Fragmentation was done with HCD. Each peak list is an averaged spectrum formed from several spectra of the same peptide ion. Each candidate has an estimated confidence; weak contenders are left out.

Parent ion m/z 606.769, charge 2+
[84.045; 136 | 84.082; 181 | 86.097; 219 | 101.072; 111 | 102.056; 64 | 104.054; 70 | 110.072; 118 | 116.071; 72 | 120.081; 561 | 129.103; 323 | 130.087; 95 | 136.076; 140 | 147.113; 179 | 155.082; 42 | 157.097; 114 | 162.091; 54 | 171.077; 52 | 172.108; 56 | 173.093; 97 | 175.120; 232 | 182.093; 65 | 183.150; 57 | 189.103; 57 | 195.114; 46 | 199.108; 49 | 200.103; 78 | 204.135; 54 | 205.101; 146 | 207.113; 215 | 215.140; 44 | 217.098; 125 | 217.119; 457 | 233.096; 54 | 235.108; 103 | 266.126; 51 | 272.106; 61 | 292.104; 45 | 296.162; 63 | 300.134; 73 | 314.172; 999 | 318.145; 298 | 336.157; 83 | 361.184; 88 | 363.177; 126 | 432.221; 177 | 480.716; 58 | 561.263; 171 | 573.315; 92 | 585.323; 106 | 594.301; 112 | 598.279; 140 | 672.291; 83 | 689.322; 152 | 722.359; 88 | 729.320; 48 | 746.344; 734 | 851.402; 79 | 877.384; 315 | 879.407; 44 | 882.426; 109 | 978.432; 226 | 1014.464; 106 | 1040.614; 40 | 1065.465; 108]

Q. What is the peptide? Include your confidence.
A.
1. FSTMGQEAGER (confidence 0.99)

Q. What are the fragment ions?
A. {"y_7": 746.34, "immonium F": 120.08, "y_8": 877.38, "b_3-H2O": 318.15, "y_1": 175.12, "y_9": 978.43, "a_2": 207.11, "y_4": 432.22, "y_5": 561.26, "y_6": 689.32, "int(TM-CO)": 205.10, "immonium E-H2O": 84.05, "b_2-H2O": 217.10, "immonium Q": 101.07, "y_10": 1065.47, "b_2": 235.11, "y_3": 361.18, "b_3": 336.16, "y_6-NH3": 672.29, "immonium M": 104.05, "immonium E": 102.06, "y_9-H2O^2": 480.72, "int(TM)": 233.10, "y_7-NH3": 729.32}